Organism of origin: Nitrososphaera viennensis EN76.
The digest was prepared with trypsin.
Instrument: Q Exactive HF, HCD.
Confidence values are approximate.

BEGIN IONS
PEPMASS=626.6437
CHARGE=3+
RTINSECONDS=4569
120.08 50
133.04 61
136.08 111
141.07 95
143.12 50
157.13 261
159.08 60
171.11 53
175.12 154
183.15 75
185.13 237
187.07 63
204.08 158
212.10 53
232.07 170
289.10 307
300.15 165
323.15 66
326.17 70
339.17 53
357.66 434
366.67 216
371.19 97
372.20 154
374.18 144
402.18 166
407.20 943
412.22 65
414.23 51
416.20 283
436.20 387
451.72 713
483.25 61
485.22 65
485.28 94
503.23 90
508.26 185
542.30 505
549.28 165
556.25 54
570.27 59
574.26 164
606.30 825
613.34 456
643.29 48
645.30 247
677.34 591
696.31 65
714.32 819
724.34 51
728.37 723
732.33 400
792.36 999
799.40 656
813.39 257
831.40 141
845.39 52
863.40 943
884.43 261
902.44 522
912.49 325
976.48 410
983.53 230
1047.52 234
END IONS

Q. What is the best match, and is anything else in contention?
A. C[Carbamidomethyl]AGITAASVALADAGINM[Oxidation]R
Match confidence: 99%

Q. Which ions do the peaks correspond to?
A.
175.12: y1
436.20: y3
549.28: y4
606.30: y5
677.34: y6
339.17: y6^2
792.36: y7
863.40: y8
976.48: y9
1047.52: y10
232.07: b2
289.10: b3
402.18: b4
503.23: b5
574.26: b6
645.30: b7
732.33: b8
831.40: b9
902.44: b10
372.20: y3-CH4SO
485.28: y4-CH4SO
542.30: y5-CH4SO
613.34: y6-CH4SO
728.37: y7-CH4SO
799.40: y8-CH4SO
845.39: y8-H2O
912.49: y9-CH4SO
983.53: y10-CH4SO
485.22: b5-H2O
556.25: b6-H2O
714.32: b8-H2O
813.39: b9-H2O
884.43: b10-H2O
133.04: a1
204.08: a2
374.18: a4
141.07: int(AS-H2O)
143.12: int(GI-CO)
157.13: int(AL-CO)
159.08: int(AS)
171.11: int(GI)
185.13: int(AL)
187.07: int(AD)
300.15: int(LAD)
371.19: int(ALAD)

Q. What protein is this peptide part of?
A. Exosome complex component Rrp41 (ecx1, A0A060HEZ9), residues 135 to 153.